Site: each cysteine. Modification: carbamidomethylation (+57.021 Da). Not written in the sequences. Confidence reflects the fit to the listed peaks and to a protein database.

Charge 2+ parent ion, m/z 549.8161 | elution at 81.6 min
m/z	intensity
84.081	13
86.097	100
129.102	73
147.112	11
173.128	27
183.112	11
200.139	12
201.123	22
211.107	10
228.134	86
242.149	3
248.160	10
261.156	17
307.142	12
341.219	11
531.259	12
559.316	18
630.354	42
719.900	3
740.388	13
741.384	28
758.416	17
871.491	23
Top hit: LNLQAGQINK
Probability correct: 0.99
Modified residues: none
Molecular formula: C47H83N15O15
Theoretical neutral mass: 1097.6193 Da
Precursor mass error: -1.5 ppm
Share of listed intensity explained: 81%
Bonds covered: 6 of 9
Protein match: 3-phosphoglycerate kinase (PP_0587, Q88QA7)
Residues: 100-109
What each peak is: 147.112 = y1, 261.156 = y2, 559.316 = y5, 630.354 = y6, 758.416 = y7, 871.491 = y8, 228.134 = b2, 341.219 = b3, 129.102 = y1-H2O, 741.384 = y7-NH3, 211.107 = b2-NH3, 200.139 = a2, 242.149 = int. LQ, 84.081 = imm. K-NH3, 86.097 = imm. L/I

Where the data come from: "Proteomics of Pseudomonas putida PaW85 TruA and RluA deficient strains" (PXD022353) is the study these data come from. Derived from Pseudomonas putida KT2440. Recorded for this sample: strain: PaW85 (KT2440 isogenic); material: whole cells; genotype: rluA deletion; medium: M9 glucose + casamino acids; time: mid-log phase. Digestion of the proteins employed trypsin. The spectra were recorded on LTQ Orbitrap XL.